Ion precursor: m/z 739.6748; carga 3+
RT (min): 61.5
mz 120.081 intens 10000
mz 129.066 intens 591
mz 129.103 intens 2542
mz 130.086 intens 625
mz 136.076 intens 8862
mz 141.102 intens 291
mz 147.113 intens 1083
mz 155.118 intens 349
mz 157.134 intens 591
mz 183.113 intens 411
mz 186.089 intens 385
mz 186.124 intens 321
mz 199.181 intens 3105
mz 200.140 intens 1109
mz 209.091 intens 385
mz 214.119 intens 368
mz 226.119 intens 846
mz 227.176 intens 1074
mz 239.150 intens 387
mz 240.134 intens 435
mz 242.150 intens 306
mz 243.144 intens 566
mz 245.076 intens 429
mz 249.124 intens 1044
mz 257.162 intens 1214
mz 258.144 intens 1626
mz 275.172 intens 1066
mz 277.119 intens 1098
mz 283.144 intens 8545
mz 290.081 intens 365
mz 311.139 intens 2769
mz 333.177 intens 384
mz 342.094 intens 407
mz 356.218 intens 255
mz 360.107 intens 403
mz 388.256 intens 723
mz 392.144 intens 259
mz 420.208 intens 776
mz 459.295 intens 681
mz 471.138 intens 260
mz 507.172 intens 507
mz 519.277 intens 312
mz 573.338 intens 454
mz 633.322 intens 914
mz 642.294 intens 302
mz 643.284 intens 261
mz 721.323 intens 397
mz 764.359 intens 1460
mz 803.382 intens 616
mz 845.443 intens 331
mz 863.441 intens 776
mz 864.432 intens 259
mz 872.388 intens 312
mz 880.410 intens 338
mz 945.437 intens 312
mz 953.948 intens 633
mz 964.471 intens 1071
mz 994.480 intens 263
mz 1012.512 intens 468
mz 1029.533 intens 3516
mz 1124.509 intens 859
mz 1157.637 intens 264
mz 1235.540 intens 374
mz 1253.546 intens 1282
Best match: FYFEDDENKPSNSANAIQK 0.99
Intensity explained: 70%
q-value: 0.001
Neutral mass: 2216.003 Da
Order not fixed by the main ion series: F1-Y2, E4-N8, P10-S11, N12-A14
Ion assignments: 120.08 is imm(F), 129.10 is y1-H2O, 130.09 is y1-NH3, 136.08 is imm(Y), 147.11 is y1, 186.09 is internal AN, 242.15 is internal IQ, 243.14 is internal NK, 245.08 is internal ED, 249.12 is internal FE-CO, 257.16 is y2-H2O, 258.14 is y2-NH3, 275.17 is y2, 277.12 is internal FE, 283.14 is a2, 311.14 is b2, 342.09 is internal EDD-H2O, 360.11 is internal EDD, 388.26 is y3, 392.14 is internal FED, 459.30 is y4, 507.17 is internal FEDD, 573.34 is y5, 845.44 is y8, 880.41 is y16(2+), 945.44 is y17-NH3(2+), 953.95 is y17(2+), 1012.51 is y10-NH3, 1029.53 is y10, 1157.64 is y11

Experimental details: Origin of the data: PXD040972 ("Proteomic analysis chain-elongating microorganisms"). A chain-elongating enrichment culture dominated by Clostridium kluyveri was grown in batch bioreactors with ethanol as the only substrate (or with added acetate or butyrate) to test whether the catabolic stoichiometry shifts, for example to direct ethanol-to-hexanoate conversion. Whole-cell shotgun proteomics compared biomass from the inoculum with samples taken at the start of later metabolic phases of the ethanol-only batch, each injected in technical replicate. Sample conditions: organism: Clostridium kluyveri-dominated enrichment culture; material: cell pellet; medium: mineral medium. Proteins were proteolysed with trypsin. For these measurements the instrument was Q Exactive and fragmentation was done by HCD.